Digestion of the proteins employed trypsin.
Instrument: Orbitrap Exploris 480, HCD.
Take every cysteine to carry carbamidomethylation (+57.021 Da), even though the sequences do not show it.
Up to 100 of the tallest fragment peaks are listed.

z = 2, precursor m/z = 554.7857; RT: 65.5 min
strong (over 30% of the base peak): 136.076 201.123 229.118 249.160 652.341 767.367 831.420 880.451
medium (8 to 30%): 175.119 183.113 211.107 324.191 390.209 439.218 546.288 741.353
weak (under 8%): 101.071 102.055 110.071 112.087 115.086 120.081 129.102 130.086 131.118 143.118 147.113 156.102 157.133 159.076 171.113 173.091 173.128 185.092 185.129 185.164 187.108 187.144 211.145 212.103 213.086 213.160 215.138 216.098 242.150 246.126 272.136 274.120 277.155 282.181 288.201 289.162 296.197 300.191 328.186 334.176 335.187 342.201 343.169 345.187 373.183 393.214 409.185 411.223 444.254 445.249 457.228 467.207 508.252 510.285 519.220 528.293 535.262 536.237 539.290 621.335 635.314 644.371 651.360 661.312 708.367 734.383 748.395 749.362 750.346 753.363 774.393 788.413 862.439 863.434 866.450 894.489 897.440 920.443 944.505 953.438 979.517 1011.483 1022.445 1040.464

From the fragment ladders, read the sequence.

Precursor m/z 554.7857, charge 2+, neutral mass 1107.557 Da.

The y series is read from the C-terminus and starts from water plus a proton (19.018):
y1 175.119: +156.101 = R
y2 289.162: +114.043 = N
y3 390.209: +101.047 = T
y5 652.341: +262.132 = a gap that could be V + Y
y6 767.367: +115.026 = D
y7 880.451: +113.084 = L/I
y8 979.517: +99.066 = V
How far from the last y ion to MH+? 129.05 = E

b series, read from the N-terminus, beginning at a proton (1.007):
b2 229.118: +228.111 = a gap that could be D + L/I, or E + V, or M + P
b3 342.201: +113.083 = L/I
b4 457.228: +115.027 = D

Sequence with mass gaps: EVLD{262.132}TNR. I and L are not distinguished.

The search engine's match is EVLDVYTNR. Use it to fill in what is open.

VY accounts for the 262.132 gap (calc. 262.132).
Its calculated mass is 1107.556 Da, and the precursor gives 1107.557.

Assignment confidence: 99%
Labelled peaks:
201.123	a2
767.367	y6
880.451	y7
229.118	b2
652.341	y5
136.076	imm. Y
390.209	y3
439.218	b4-H2O
211.107	b2-H2O
175.119	y1
324.191	b3-H2O
102.055	a1
457.228	b4
328.186	VLD internal
289.162	y2
749.362	y6-H2O
635.314	y5-NH3
272.136	y2-NH3
185.164	VL-CO internal
750.346	y6-NH3
342.201	b3
862.439	y7-H2O
373.183	y3-NH3
213.160	VL internal
535.262	y4-H2O
112.087	imm. R-NH3
979.517	y8
216.098	TN internal
Likely interfering peptide: YLGLDPNSTK/2 at m/z 554.29, with y1 147.113, b2 277.155, b3 334.176, y5 546.288, y6 661.312, y7 774.393, y8 831.420, y9 944.505